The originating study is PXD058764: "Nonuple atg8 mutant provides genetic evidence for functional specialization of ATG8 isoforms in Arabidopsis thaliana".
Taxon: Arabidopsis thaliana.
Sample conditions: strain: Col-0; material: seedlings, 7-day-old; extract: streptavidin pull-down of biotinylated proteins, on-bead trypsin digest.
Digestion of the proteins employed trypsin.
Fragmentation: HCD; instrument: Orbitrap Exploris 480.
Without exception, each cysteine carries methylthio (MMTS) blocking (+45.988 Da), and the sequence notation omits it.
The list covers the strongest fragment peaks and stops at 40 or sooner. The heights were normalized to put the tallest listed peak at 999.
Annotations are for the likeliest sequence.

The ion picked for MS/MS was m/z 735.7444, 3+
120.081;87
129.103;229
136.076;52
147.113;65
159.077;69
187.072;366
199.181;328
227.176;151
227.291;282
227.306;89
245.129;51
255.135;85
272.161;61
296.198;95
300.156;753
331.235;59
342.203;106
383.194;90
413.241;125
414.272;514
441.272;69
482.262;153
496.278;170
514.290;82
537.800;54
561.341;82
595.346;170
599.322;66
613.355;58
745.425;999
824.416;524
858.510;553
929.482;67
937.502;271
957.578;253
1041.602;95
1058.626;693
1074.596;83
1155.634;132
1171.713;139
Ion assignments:
| m/z | ion |
|---|---|
| 147.113 | y1 |
| 331.235 | y3 |
| 824.416 | y7 |
| 937.502 | y8 |
| 227.176 | b2 |
| 342.203 | b3 |
| 441.272 | b4 |
| 1041.602 | b9 |
| 1155.634 | b10 |
| 129.103 | y1-H2O |
| 929.482 | b16-NH3^2+ |
| 199.181 | a2 |
| 120.081 | Imm-F |
| 136.076 | Imm-Y |
Shortlist:
1. LLDVKPFVENLISENYALK (confidence 99%)
Formula: C103H165N23O30
Theoretical neutral mass: 2204.2093 Da
Backbone bonds with an ion: 9 of 18
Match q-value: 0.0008